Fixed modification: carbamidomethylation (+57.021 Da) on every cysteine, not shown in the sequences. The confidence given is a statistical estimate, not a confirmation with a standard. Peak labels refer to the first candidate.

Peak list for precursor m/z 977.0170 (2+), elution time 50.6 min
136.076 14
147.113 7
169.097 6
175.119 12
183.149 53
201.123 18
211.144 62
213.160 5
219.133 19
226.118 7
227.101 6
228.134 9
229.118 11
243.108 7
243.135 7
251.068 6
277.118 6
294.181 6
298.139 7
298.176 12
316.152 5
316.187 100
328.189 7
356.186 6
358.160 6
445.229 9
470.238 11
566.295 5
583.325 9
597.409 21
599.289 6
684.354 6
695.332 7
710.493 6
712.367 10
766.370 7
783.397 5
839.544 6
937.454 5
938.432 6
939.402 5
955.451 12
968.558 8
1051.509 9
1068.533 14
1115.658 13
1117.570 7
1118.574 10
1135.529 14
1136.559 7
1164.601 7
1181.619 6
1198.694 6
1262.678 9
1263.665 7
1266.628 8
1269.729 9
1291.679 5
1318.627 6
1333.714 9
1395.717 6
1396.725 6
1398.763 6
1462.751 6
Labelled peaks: {"219.133": "y2+", "316.187": "y3+", "445.229": "y4+", "228.134": "b2+", "356.186": "b3+", "470.238": "b4+", "583.325": "b5+", "712.367": "b6+", "783.397": "b7+", "955.451": "b9+", "1068.533": "b10+", "1181.619": "b11+", "1395.717": "b13+", "201.123": "y2-H2O+", "298.176": "y3-H2O+", "566.295": "b5-NH3+", "695.332": "b6-NH3+", "766.370": "b7-NH3+", "937.454": "b9-H2O+", "938.432": "b9-NH3+", "1051.509": "b10-NH3+", "1164.601": "b11-NH3+", "1262.678": "b12-H2O+", "1263.665": "b12-NH3+", "183.149": "internal PL-CO", "211.144": "internal PL", "213.160": "internal LV", "227.101": "internal EP", "229.118": "internal DL", "243.108": "internal NQ", "243.135": "internal LE", "328.189": "internal LVD", "358.160": "internal DIE", "1396.725": "b13+ isotope"}
Proposed peptide: LNQNLEAGDLLVDIEPLS
Est. probability: 90%
Formula: C85H141N21O31
Monoisotopic mass: 1952.0102 Da
Precursor mass error: +4.7 ppm
Share of listed intensity explained: 67%
Cleavages seen: 13 of 17
From protein: Pyruvate carboxylase (PMEA_00031477, A0AAU9W5M9)
Protein positions: 1185-1202
Neutral mass: 1952.019 Da

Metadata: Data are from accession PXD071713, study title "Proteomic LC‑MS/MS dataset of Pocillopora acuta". The analysed material came from Pocillopora acuta. The sample: material: whole larvae (pool of 10); time: stage 4 settler. For digestion, trypsin was used. Mass spectrometer Q Exactive HF, fragmentation HCD.